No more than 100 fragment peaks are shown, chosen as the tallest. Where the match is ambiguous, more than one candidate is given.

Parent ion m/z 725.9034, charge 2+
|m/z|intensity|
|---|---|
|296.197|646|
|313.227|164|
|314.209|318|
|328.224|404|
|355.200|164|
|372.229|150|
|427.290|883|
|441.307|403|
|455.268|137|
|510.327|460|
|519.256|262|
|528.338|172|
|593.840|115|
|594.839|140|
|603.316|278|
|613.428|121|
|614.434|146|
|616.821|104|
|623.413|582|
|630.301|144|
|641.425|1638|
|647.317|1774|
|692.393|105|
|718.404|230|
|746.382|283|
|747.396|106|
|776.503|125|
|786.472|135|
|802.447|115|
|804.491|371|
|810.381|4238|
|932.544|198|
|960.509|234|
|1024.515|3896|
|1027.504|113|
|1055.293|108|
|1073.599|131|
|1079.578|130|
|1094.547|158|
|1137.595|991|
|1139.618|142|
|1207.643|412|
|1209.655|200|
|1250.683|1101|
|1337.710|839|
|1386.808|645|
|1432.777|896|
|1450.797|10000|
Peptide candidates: {"LSILK[hydroxyisobutyryl]YQM[Oxidation]QPK": "90%"}
Modifications: hydroxyisobutyrylation on K5 and oxidation on M8; Formula: C66H111N15O19S; Matched intensity: 87%; Cleavages seen: 9 of 10; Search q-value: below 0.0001; Taxon: Mus musculus; Precursor neutral mass: 1449.792 Da
Ion assignments:
- 296.197: b3-H2O+
- 314.209: b3+
- 328.224: int. LK[hydroxyisobutyryl]
- 355.200: y3-NH3+
- 372.229: y3+
- 427.290: b4+
- 441.307: int. ILK[hydroxyisobutyryl]
- 519.256: y4+
- 528.338: int. SILK[hydroxyisobutyryl]
- 613.428: a5+
- 623.413: b5-H2O+
- 630.301: y5-NH3+
- 641.425: b5+
- 647.317: y5+
- 746.382: y6-CH4SO+
- 786.472: b6-H2O+
- 804.491: b6+
- 810.381: y6+
- 932.544: b7+
- 960.509: y7-CH4SO+
- 1024.515: y7+
- 1073.599: y8-CH4SO+
- 1079.578: b8+
- 1137.595: y8+
- 1207.643: b9+
- 1250.683: y9+
- 1337.710: y10+
- 1450.797: precursor+

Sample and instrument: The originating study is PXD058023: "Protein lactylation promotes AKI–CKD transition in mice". The sample was obtained from Mus musculus. Conditions of this sample: material: kidney. Proteins were digested with trypsin. Instrument for these spectra: timsTOF Pro. The software merged each recognised isotope cluster into one peak at charge 1.